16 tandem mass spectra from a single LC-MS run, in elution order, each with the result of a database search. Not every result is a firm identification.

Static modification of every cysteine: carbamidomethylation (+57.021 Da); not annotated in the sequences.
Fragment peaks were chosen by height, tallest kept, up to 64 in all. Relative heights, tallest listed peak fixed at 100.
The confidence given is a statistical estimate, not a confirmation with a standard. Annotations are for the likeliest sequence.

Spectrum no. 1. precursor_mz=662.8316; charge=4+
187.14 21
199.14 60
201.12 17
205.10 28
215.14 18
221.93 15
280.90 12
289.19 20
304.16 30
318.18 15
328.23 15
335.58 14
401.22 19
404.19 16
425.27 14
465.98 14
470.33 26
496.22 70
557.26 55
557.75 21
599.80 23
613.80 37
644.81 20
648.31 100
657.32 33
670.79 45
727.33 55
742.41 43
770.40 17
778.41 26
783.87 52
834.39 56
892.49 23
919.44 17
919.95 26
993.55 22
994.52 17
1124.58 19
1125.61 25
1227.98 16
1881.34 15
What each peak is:
m/z 201.12: y2-NH3
m/z 289.19: y3
m/z 557.26: b9++
m/z 613.80: b10++
m/z 648.31: b11-H2O++
m/z 657.32: b11++
m/z 770.40: b6
m/z 834.39: b23+++
Potential peptides:
- RYEALHNDNLSVVGADSQEFLAAK selected as M+1, 80%

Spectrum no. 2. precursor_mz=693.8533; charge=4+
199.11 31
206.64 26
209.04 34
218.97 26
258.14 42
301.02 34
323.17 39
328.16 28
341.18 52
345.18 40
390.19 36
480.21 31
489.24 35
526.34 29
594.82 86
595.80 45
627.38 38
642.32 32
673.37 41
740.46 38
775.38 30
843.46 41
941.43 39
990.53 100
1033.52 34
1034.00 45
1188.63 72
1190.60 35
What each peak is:
m/z 341.18: b4-H2O
m/z 390.19: y7++
m/z 595.80: y11++
m/z 642.32: y6
m/z 1190.60: y11
Potential peptides:
- AISSIGIPVM(+15.99)GHLGMTPQSVHAFGGYK selected as M+1, 35%
- AISSIGIPVMGHLGM(+15.99)TPQSVHAFGGYK selected as M+1, 25%
Too few site-determining ions to place the modification firmly.

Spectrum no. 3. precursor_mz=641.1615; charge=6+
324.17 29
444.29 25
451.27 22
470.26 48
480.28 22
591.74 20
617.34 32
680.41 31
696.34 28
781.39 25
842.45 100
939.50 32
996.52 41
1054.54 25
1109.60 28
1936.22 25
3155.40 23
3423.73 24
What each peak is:
m/z 324.17: internal SHV
m/z 470.26: y8++
m/z 480.28: y4
m/z 617.34: y5
m/z 696.34: internal PQHLGY
m/z 842.45: y7
m/z 939.50: y8
m/z 996.52: y9
Potential peptides:
- LLSHVSIDGWTELGERNEVHPFASIGGPPQHLGYK selected as M+1, 55%

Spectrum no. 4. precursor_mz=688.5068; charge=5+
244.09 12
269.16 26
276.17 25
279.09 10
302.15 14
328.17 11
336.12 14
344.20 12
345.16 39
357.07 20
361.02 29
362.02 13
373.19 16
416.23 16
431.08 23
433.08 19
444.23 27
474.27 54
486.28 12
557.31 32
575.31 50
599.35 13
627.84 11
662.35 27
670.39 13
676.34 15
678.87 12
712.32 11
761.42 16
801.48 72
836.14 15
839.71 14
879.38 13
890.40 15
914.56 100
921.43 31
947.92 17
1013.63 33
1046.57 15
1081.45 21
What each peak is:
m/z 276.17: y2
m/z 336.12: b3
m/z 662.35: y5
m/z 712.32: y11++
m/z 761.42: y6
Potential peptides:
- GYDQPLNDLHNQFHAFDDNLCCVEKETR selected as M+3, 55%

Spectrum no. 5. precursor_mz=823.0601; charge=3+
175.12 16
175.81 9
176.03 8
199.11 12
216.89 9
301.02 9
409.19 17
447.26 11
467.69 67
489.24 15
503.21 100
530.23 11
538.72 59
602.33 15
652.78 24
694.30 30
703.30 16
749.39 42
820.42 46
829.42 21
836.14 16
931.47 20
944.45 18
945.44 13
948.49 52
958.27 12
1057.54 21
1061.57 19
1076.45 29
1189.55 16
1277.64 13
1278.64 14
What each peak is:
m/z 175.12: y1
m/z 409.19: b3
m/z 467.69: b8++
m/z 489.24: y4
m/z 503.21: b9++
m/z 538.72: b10++
m/z 602.33: y5
m/z 652.78: b12++
m/z 694.30: b13-H2O++
m/z 703.30: b13++
m/z 749.39: y6
m/z 820.42: y7
m/z 931.47: y8-NH3
m/z 948.49: y8
m/z 1061.57: y9
m/z 1076.45: b10
m/z 1189.55: b11
m/z 1277.64: y11
m/z 1278.64: y11 13C
Potential peptides:
- RHDHGDTDAAIDTLQAFLEQGR selected as M+1, 99%
Backbone bonds with an ion: 13 of 21

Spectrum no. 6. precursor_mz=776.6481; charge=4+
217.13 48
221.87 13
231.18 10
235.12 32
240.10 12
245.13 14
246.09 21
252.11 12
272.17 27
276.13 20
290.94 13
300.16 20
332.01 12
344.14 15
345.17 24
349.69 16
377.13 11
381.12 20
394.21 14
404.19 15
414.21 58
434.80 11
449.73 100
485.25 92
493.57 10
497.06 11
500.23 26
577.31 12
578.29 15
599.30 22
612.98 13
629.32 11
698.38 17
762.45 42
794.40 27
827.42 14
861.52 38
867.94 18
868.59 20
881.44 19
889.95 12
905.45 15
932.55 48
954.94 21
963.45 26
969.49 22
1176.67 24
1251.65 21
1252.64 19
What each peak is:
m/z 217.13: internal PF-CO
m/z 235.12: b2
m/z 245.13: internal PF
m/z 252.11: internal GGH
m/z 276.13: internal FQ
m/z 300.16: b5++
m/z 345.17: b3-H2O
m/z 349.69: b6++
m/z 404.19: internal FQQ
m/z 414.21: b7++
m/z 449.73: b8++
m/z 485.25: b9++
m/z 500.23: b4
m/z 577.31: b11++
m/z 599.30: b5
m/z 698.38: b6
m/z 762.45: y6
m/z 827.42: b7
m/z 861.52: y7
m/z 932.55: y8
m/z 954.94: b18-NH3++
m/z 963.45: b18++
m/z 969.49: b9
m/z 1176.67: y10
Potential peptides:
- HPQHVVEAALAGGHICTM(+15.99)PFAVFQQLVK selected as M+2, 90%
Backbone bonds with an ion: 12 of 27

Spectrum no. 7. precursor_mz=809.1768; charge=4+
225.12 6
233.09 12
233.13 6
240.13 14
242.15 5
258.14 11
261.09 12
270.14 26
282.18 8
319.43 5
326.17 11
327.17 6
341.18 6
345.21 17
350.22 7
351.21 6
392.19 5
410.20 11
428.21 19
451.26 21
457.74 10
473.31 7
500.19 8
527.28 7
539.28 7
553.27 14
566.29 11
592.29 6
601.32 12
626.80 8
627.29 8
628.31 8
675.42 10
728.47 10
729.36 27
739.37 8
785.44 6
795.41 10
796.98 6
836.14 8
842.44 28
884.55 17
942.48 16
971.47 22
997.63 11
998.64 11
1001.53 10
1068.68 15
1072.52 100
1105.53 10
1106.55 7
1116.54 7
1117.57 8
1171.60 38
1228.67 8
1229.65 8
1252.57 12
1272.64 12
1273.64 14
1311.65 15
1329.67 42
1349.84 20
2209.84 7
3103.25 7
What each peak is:
m/z 240.13: internal APA
m/z 242.15: internal ALG
m/z 258.14: internal IGS
m/z 282.18: internal PAI
m/z 345.21: y3
m/z 473.31: y4
m/z 553.27: b9++
m/z 626.80: b10++
m/z 675.42: y14++
m/z 728.47: y7
m/z 795.41: b7
m/z 884.55: y9
m/z 942.48: b8
m/z 997.63: y10
m/z 998.64: y10 13C
m/z 1068.68: y11
m/z 1105.53: b9
m/z 1252.57: b10
m/z 1349.84: y14
Potential peptides:
- IADRPQNFYM(+15.99)IGSMGNAPAIALGVALAKPTK selected as M+2, 70%
- IADRPQNFYM(+15.99)IGSMGN(+0.98)APAIALGVALAKPTK selected as M+1, 15%
The extra dalton could be deamidation or an isotope peak.

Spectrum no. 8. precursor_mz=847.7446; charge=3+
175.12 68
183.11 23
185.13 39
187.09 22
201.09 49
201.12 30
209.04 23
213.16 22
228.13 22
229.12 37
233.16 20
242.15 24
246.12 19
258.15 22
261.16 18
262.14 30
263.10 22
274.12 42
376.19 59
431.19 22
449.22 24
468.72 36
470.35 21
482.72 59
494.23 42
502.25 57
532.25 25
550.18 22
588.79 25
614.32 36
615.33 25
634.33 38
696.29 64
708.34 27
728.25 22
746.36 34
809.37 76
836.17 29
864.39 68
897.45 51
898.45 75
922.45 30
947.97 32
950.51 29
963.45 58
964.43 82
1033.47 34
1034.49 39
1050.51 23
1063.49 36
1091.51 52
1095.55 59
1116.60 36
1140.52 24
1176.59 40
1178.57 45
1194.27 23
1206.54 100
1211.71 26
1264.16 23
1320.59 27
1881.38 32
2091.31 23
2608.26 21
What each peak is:
m/z 201.09: b2
m/z 262.14: y2
m/z 376.19: internal FDL
m/z 482.72: b8++
m/z 494.23: y4
m/z 502.25: internal LHNH
m/z 532.25: b9++
m/z 588.79: b10++
m/z 696.29: y6
m/z 809.37: y7
m/z 922.45: y8
m/z 964.43: b8
m/z 1033.47: y9-NH3
m/z 1050.51: y9
m/z 1063.49: b9
m/z 1176.59: b10
m/z 1178.57: y10
Potential peptides:
- AEFDLHNHVLWQQLLSDTMDK selected as M+1, 99%
Backbone bonds with an ion: 11 of 20

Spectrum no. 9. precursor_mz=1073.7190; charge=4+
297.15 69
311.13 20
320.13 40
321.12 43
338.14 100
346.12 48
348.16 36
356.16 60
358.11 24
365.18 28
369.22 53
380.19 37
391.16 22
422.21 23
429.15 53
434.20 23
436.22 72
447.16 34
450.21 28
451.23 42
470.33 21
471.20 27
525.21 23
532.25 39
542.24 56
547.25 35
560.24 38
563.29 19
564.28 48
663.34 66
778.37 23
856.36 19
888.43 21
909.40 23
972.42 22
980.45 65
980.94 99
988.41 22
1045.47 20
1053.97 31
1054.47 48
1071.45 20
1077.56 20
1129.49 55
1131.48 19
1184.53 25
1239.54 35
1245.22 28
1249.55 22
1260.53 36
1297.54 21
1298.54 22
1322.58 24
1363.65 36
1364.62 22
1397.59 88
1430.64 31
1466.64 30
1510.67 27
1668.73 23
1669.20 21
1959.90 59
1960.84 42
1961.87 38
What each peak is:
m/z 297.15: internal PGAA
m/z 346.12: b3
m/z 348.16: y2-NH3
m/z 365.18: y2
m/z 391.16: internal FEN
m/z 429.15: b4-H2O
m/z 434.20: internal ANTF
m/z 436.22: y3
m/z 447.16: b4
m/z 450.21: internal PTNH
m/z 532.25: a5
m/z 542.24: b5-H2O
m/z 547.25: y4-NH3
m/z 560.24: b5
m/z 563.29: internal PTNHI
m/z 564.28: y4
m/z 663.34: y5
m/z 778.37: y6
m/z 909.40: y7
m/z 980.45: y16++
m/z 1045.47: y17-NH3++
m/z 1053.97: y17++
m/z 1054.47: y8-H2O
m/z 1129.49: y9
m/z 1184.53: y19++
m/z 1260.53: y10
m/z 1322.58: y21++
m/z 1364.62: y22-NH3++
m/z 1397.59: y11
m/z 1510.67: y12
m/z 1959.90: y16
Potential peptides:
- ANCTLPGAATGCSTANTFENFFPTNHIHMGYMDVQAW(+31.99)K, 40%

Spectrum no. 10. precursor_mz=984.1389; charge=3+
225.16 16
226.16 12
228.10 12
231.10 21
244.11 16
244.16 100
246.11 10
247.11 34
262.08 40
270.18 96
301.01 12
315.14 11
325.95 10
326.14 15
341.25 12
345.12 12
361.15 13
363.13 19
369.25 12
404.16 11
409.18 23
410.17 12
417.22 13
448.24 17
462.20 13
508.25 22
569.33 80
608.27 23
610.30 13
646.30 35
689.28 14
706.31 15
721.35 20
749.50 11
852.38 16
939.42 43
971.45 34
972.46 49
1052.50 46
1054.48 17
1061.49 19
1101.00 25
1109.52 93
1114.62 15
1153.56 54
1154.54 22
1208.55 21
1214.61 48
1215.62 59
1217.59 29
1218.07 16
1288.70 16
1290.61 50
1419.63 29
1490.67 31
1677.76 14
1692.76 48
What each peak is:
m/z 270.18: b3
m/z 341.25: a4
m/z 345.12: internal M(+15.99)NT-H2O
m/z 361.15: internal VM(+15.99)N
m/z 363.13: internal M(+15.99)NT
m/z 369.25: b4
m/z 448.24: y4
m/z 462.20: internal VM(+15.99)NT
m/z 608.27: y5
m/z 721.35: y6
m/z 852.38: y7
m/z 939.42: y8
m/z 1052.50: y9
m/z 1101.00: y21-NH3++
m/z 1109.52: y21++
m/z 1153.56: y10
m/z 1208.55: y23-NH3++
m/z 1290.61: y11
m/z 1419.63: y12
m/z 1490.67: y13
m/z 1692.76: y15
Potential peptides:
- GIVVM(+15.99)NTPGGNTVTTAEHTLSMICAMAR selected as M+2, 98%
Backbone bonds with an ion: 14 of 27

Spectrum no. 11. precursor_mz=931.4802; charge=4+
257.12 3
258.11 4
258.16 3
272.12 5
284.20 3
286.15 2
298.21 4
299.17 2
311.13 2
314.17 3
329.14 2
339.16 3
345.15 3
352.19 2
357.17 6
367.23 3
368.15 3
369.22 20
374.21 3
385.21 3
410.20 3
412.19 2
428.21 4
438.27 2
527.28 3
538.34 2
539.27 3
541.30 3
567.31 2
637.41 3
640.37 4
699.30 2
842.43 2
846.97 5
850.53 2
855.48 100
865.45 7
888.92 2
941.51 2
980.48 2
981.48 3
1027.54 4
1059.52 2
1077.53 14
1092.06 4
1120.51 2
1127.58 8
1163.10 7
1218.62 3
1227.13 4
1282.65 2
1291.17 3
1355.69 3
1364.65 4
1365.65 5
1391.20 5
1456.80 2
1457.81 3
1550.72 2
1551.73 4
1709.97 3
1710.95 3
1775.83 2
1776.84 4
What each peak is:
m/z 257.12: internal QQ
m/z 258.11: internal EQ
m/z 258.16: internal WV-CO
m/z 272.12: internal AEA
m/z 286.15: internal WV
m/z 298.21: b3
m/z 311.13: internal AEQ-H2O
m/z 314.17: internal LAE
m/z 329.14: internal AEQ
m/z 345.15: internal SAW
m/z 385.21: internal LAEA
m/z 538.34: y4
m/z 567.31: b6-H2O
m/z 637.41: y5
m/z 842.43: b8
m/z 846.97: y14-NH3++
m/z 850.53: y7
m/z 855.48: y14++
m/z 941.51: b9
m/z 1027.54: y17++
m/z 1092.06: y18++
m/z 1127.58: y19++
m/z 1163.10: y20++
m/z 1218.62: y21-NH3++
m/z 1227.13: y21++
m/z 1282.65: y22-NH3++
m/z 1291.17: y22++
m/z 1355.69: y23++
m/z 1391.20: y24++
m/z 1456.80: y12
m/z 1457.81: y12 13C
m/z 1709.97: y14
Potential peptides:
- LLAEASAWVAEQQAAEQTDPRPYFAQNVVHLLR selected as M+1, 90%
Backbone bonds with an ion: 15 of 32

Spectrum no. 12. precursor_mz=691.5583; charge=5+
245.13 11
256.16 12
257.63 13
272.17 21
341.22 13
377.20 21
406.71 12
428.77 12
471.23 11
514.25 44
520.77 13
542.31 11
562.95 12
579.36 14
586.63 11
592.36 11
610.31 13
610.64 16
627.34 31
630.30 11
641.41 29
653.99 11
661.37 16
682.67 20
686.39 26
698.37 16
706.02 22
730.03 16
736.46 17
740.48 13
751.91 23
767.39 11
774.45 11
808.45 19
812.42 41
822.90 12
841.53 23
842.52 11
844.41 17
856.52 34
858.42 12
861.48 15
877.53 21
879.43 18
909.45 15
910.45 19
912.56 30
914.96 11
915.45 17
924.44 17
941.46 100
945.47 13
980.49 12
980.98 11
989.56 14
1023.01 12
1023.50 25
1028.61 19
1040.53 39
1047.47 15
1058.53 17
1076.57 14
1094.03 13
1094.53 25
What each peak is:
m/z 256.16: b3
m/z 257.63: y4++
m/z 341.22: internal LNL
m/z 377.20: y3
m/z 406.71: y7++
m/z 471.23: y8++
m/z 514.25: y4
m/z 520.77: y9++
m/z 592.36: b6-H2O
m/z 610.31: b17+++
m/z 610.64: b17+++ 13C
m/z 627.34: y5
m/z 698.37: y6
m/z 767.39: b21+++
m/z 812.42: y7
m/z 914.96: b17++
m/z 924.44: y8-NH3
m/z 941.46: y8
m/z 1023.50: y9-NH3
m/z 1040.53: y9
m/z 1076.57: b11-NH3
Potential peptides:
- IAAPTRPISADTTHMHQLMLNLVENALHAMR selected as M+1, 90%
Backbone bonds with an ion: 10 of 30

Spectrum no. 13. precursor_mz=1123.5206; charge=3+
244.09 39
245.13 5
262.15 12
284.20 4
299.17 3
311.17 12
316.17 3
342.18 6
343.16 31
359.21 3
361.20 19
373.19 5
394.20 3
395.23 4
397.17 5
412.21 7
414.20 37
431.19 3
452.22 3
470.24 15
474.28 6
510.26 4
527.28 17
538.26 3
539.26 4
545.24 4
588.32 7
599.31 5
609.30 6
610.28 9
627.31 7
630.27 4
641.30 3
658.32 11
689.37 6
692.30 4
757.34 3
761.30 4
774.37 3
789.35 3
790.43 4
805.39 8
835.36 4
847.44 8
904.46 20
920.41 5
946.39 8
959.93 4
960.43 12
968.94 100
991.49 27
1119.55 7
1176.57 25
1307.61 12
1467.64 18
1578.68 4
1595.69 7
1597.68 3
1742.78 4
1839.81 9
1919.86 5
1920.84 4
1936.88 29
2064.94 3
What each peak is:
m/z 244.09: b2
m/z 245.13: internal FP
m/z 284.20: internal VAI
m/z 299.17: internal QVA
m/z 311.17: internal PVN
m/z 316.17: internal AIM
m/z 342.18: internal PPF
m/z 343.16: b3
m/z 361.20: y2
m/z 373.19: internal PFQ
m/z 397.17: b4-NH3
m/z 412.21: internal PVNT
m/z 414.20: b4
m/z 470.24: internal PPFQ
m/z 474.28: y3
m/z 510.26: b5-NH3
m/z 527.28: b5
m/z 588.32: y4
m/z 630.27: internal PPFQC
m/z 641.30: b6-NH3
m/z 658.32: b6
m/z 689.37: y5
m/z 761.30: internal PPFQCM
m/z 789.35: y14-H2O++
m/z 805.39: b7
m/z 847.44: y7
m/z 904.46: y8
m/z 920.41: y16++
m/z 959.93: y17-H2O++
m/z 960.43: y17-NH3++
m/z 968.94: y17++
m/z 991.49: y9
m/z 1119.55: y10
m/z 1176.57: y11
m/z 1307.61: y12
m/z 1467.64: y13
m/z 1578.68: y14-NH3
m/z 1595.69: y14
m/z 1742.78: y15
m/z 1839.81: y16
m/z 1919.86: y17-NH3
m/z 1936.88: y17
m/z 2064.94: y19
Potential peptides:
- DQVAIMFPVNTSGAPPFQCMGQSGGTTNIWR selected as M+1, 80%
- DQVAIMFPVN(+0.98)TSGAPPFQCMGQSGGTTNIWR, 15%
The extra dalton could be deamidation or an isotope peak.

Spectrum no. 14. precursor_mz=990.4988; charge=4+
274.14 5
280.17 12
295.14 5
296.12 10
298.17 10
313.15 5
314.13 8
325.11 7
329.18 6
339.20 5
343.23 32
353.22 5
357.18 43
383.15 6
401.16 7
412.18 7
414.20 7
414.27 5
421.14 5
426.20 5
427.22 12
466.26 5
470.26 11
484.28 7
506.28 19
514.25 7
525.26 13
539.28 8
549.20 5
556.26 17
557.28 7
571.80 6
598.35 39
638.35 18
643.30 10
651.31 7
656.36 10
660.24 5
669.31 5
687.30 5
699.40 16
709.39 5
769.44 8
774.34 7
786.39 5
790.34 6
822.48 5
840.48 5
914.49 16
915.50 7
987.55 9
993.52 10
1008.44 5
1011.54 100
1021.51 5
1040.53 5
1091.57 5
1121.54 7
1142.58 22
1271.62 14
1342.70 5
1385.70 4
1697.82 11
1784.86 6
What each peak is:
m/z 274.14: internal SVS
m/z 280.17: internal PIS-H2O
m/z 295.14: internal PSQ-H2O
m/z 296.12: internal PSE-H2O
m/z 298.17: internal PIS
m/z 313.15: internal PSQ
m/z 314.13: internal PSE
m/z 329.18: a3
m/z 343.23: y3
m/z 357.18: b3
m/z 401.16: internal SPSE
m/z 414.20: internal PSQT
m/z 414.27: y4
m/z 421.14: internal M(+15.99)SGE
m/z 427.22: internal EPIS
m/z 470.26: b4
m/z 484.28: y5-NH3
m/z 506.28: y10++
m/z 539.28: b5-H2O
m/z 556.26: internal PSELE
m/z 557.28: b5
m/z 571.80: y11++
m/z 598.35: y6
m/z 638.35: b6-H2O
m/z 656.36: b6
m/z 687.30: internal PSELEM
m/z 699.40: y7
m/z 769.44: b7
m/z 822.48: b8-H2O
m/z 840.48: b8
m/z 914.49: y9
m/z 987.55: b9
m/z 993.52: y10-H2O
m/z 1011.54: y10
m/z 1142.58: y11
m/z 1271.62: y12
m/z 1697.82: y16
m/z 1784.86: y17
Potential peptides:
- NEILSVIAFLQQM(+15.99)SGEPISVSPSELEMPSQTPSAPVK selected as M+2, 85%
Backbone bonds with an ion: 17 of 36

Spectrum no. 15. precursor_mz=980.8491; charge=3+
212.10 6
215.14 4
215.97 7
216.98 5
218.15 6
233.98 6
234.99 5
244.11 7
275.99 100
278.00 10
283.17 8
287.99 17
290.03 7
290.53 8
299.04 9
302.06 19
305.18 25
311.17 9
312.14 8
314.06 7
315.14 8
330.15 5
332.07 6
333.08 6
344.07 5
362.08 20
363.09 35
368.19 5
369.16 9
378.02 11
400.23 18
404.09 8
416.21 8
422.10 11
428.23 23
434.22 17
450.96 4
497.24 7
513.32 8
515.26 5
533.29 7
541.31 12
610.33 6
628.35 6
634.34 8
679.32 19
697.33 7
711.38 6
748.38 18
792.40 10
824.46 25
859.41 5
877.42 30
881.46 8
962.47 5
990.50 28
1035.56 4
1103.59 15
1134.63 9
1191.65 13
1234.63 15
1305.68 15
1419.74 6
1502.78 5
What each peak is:
m/z 212.10: internal PGG
m/z 218.15: y2
m/z 305.18: y3
m/z 311.17: internal VPGG
m/z 312.14: internal PMT-H2O
m/z 330.15: internal PMT
m/z 368.19: internal PGGVG
m/z 400.23: a4
m/z 416.21: y4-H2O
m/z 428.23: b4
m/z 434.22: y4
m/z 513.32: a5
m/z 533.29: y5
m/z 541.31: b5
m/z 610.33: b6-H2O
m/z 628.35: b6
m/z 634.34: y6
m/z 748.38: y7
m/z 824.46: b8
m/z 859.41: y8-H2O
m/z 877.42: y8
m/z 990.50: y9
m/z 1035.56: b11
m/z 1103.59: y10
m/z 1134.63: b12
m/z 1191.65: b13
m/z 1234.63: y11
m/z 1305.68: y12
m/z 1419.74: b15
m/z 1502.78: b16-H2O
Potential peptides:
- LAGWISPVPGGVGPMTIAMLLENTVESAK selected as M+2, 99%
Backbone bonds with an ion: 19 of 28

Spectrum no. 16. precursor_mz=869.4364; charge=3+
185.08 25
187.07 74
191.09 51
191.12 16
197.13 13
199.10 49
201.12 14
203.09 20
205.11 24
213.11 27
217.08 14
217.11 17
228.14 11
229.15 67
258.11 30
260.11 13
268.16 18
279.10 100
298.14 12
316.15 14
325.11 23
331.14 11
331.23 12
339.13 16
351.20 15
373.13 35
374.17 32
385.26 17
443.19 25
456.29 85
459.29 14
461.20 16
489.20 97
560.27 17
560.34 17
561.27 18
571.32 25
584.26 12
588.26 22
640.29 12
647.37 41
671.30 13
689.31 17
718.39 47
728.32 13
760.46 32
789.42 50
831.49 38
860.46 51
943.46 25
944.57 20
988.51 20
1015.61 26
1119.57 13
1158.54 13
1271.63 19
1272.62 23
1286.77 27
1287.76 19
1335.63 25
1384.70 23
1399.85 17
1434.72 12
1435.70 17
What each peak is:
m/z 187.07: b2
m/z 229.15: y2
m/z 258.11: b3
m/z 268.16: internal PVA
m/z 298.14: internal VSE-H2O
m/z 316.15: internal VSE
m/z 373.13: b4
m/z 385.26: y3
m/z 456.29: y4
m/z 571.32: y5
m/z 640.29: b7
m/z 718.39: y6
m/z 789.42: y7
m/z 860.46: y8
m/z 988.51: y9
Potential peptides:
- DAADPVATVTTIVSEM(+15.99)QAAFDARPI selected as M+1, 85%
- DAADP(+15.99)VATVTTIVSEMQAAFDARPI selected as M+1, 5%
Too few site-determining ions to place the modification firmly.
Backbone bonds with an ion: 12 of 24

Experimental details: Sample organism: Nitrospira moscoviensis. Conditions of this sample: run type: fraction series; strain: M-1; genome: NZ_CP011801.1; material: cells; medium: NOB mineral salts medium with nitrite; setting: membrane bioreactor, steady state; extract: soluble protein fraction, high pH reversed-phase fractionated; fraction: high pH fraction 8. Proteins were digested with trypsin. Measurements were performed with Q Exactive as the instrument.